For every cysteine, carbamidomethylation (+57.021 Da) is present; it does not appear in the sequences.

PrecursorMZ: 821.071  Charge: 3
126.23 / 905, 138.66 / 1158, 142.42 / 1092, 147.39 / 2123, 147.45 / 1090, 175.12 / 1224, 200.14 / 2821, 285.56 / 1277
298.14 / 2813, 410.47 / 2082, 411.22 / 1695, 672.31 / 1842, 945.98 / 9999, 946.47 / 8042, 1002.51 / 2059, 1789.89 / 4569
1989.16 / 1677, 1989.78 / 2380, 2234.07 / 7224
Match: NLDDITQSYSPTGEERPGTKPR (low)
Observed mass: 2460.191 Da
Labelled peaks:
945.98: y17++
2234.07: y20
1789.89: y16
200.14: a2
1002.51: y18++
672.31: b6
175.12: y1

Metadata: The study covers Spodoptera frugiperda and Trichoplusia ni. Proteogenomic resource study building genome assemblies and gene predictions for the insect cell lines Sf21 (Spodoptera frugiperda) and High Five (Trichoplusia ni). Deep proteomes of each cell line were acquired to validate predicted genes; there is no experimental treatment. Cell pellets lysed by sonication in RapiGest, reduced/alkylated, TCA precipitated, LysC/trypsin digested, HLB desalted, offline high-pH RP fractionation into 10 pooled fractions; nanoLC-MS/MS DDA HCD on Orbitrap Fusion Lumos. Experimental condition: strain: High Five; material: cells; extract: tryptic peptides, high pH reversed-phase prefractionated; method: MaxQuant Andromeda peak list, HCD FTMS. The proteins were cleaved with trypsin. The software merged each recognised isotope cluster into one peak at charge 1.